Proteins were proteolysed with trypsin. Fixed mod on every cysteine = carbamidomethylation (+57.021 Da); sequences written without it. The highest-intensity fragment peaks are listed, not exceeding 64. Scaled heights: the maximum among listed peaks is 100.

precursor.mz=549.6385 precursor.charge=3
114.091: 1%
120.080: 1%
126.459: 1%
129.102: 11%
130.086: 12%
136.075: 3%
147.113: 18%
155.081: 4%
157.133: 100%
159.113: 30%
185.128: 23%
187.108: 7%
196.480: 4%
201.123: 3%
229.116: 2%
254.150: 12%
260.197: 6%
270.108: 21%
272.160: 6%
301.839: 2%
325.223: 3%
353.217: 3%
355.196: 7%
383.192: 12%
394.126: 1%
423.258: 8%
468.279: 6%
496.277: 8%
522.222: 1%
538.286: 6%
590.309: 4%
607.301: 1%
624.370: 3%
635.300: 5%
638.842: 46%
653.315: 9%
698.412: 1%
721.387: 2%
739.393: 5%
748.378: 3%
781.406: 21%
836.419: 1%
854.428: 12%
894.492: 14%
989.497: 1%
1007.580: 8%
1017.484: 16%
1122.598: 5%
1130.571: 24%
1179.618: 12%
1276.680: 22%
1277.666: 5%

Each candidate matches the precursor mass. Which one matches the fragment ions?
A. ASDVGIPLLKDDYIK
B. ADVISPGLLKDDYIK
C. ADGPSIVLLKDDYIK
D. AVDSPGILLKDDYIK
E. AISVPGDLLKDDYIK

E
In terms of matched b and y ions, the counts are 8 for A, 8 for B, 8 for C, 8 for D and 16 for E.

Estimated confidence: near certain, 99%
Ions assigned: 157.133 = a2+ | 638.842 = y11++ | 159.113 = internal SV-CO | 185.128 = b2+ | 1276.680 = y11+ | 781.406 = y6+ | 270.108 = internal PGD | 147.113 = y1+ | 894.492 = y7+ | 383.192 = internal PGDL | 254.150 = b3-H2O+ | 130.086 = y1-NH3+ | 1179.618 = y10+ | 129.102 = y1-H2O+ | 653.315 = y5+ | 423.258 = y3+ | 496.277 = internal PGDLL | 1007.580 = y8+ | 187.108 = internal SV | 260.197 = y2+ | 272.160 = b3+ | 538.286 = y4+ | 468.279 = b5+ | 1122.598 = y9+ | 635.300 = y5-H2O+ | 590.309 = y10++ | 155.081 = internal PG | 201.123 = internal IS | 136.075 = Y immonium | 624.370 = internal PGDLLK | 353.217 = b4-H2O+ | 229.116 = internal DL | 394.126 = internal DDY | 522.222 = internal KDDY